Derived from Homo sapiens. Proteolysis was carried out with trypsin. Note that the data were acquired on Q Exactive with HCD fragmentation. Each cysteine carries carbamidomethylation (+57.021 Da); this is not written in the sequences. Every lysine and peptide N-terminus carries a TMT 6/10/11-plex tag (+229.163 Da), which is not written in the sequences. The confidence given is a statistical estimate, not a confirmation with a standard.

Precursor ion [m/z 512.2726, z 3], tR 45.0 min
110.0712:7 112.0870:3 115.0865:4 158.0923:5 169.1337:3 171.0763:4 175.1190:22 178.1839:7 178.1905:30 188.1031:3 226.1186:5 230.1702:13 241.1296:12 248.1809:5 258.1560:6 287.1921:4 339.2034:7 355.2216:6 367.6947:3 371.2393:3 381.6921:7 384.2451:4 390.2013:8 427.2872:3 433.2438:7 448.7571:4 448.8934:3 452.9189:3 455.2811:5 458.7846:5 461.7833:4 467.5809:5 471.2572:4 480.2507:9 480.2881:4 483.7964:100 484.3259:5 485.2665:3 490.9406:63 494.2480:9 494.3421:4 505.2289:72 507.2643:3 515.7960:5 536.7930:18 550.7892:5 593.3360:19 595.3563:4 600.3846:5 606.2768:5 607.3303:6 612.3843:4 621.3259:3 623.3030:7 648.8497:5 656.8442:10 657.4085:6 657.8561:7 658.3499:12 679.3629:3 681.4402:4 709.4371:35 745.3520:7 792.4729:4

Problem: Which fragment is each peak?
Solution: 483.7964 is y8-CH4SO²⁺; 505.2289 is b2; 490.9406 is precursor-CH4SO³⁺; 709.4371 is y6-CH4SO; 175.1190 is y1; 230.1702 is intact tag; 494.2480 is b6²⁺; 390.2013 is b1; 745.3520 is b4-NH3; 381.6921 is b4²⁺; 339.2034 is int(PQL); 607.3303 is b8²⁺; 258.1560 is y2-CH4SO; 515.7960 is y8²⁺; 606.2768 is b3; 158.0923 is y1-NH3; 550.7892 is b7²⁺; 484.3259 is y4-CH4SO; 612.3843 is y5-CH4SO; 112.0870 is R-NH3 immonium; 371.2393 is y3-CH4SO

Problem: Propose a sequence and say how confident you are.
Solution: CDTRPQLLM[Oxidation]R
Posterior probability: 99%
Also possible: none found

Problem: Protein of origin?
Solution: Integrin beta-2 (ITGB2, P05107), residues 62 to 71.

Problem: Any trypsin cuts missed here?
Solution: No missed sites.

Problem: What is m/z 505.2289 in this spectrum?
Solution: At m/z 505.2289 the ion is b2, which denotes the first 2 residues (CD), charge 1+.

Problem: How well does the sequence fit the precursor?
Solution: The m/z should be 512.2726 in theory, so the error is +0.1 ppm.